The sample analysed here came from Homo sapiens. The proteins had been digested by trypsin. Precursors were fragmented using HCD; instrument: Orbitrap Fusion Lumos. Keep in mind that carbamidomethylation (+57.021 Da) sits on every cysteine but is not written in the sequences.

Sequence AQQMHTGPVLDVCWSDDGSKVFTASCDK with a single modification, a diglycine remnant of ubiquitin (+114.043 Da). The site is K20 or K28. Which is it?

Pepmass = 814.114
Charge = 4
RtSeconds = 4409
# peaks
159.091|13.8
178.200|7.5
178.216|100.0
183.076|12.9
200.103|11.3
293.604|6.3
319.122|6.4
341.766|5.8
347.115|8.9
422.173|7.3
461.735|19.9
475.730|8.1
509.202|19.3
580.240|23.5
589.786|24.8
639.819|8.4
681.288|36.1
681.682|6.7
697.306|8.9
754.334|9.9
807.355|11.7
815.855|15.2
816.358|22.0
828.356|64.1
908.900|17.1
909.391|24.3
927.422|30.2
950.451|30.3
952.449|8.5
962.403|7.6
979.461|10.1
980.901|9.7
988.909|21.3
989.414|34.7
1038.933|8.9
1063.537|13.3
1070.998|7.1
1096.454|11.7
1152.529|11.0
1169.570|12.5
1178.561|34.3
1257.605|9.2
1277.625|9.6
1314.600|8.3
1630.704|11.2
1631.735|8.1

With the modification at K20, the peptide reads AQQMHTGPVLDVCWSDDGSK[+114.0429]VFTASCDK. The assignment to K20 agrees with y(6) at 681.288, y(7) at 828.356 and y(8) at 927.422, while the assignment to K28 does not.

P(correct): 99%
Peak assignments: 422.17 [y(3)], 509.20 [y(4)], 580.24 [y(5)], 681.29 [y(6)], 828.36 [y(7)], 927.42 [y(8)], 1169.57 [y(9)], 1630.70 [y(14)], 815.86 [y(14) 2+], 908.90 [y(15) 2+], 988.91 [y(16) 2+], 200.10 [b(2)], 697.31 [b(6)], 754.33 [b(7)], 950.45 [b(9)], 475.73 [b(9) 2+], 1063.54 [b(10)], 1178.56 [b(11)], 589.79 [b(11) 2+], 1277.63 [b(12)], 1152.53 [y(9)-NH3], 183.08 [b(2)-NH3], 962.40 [b(17)-NH3 2+], 319.12 [int CW-CO], 347.12 [int CW], 159.09 [immonium W], 816.36 [y(14) 2+ iso1], 989.41 [y(16) 2+ iso1]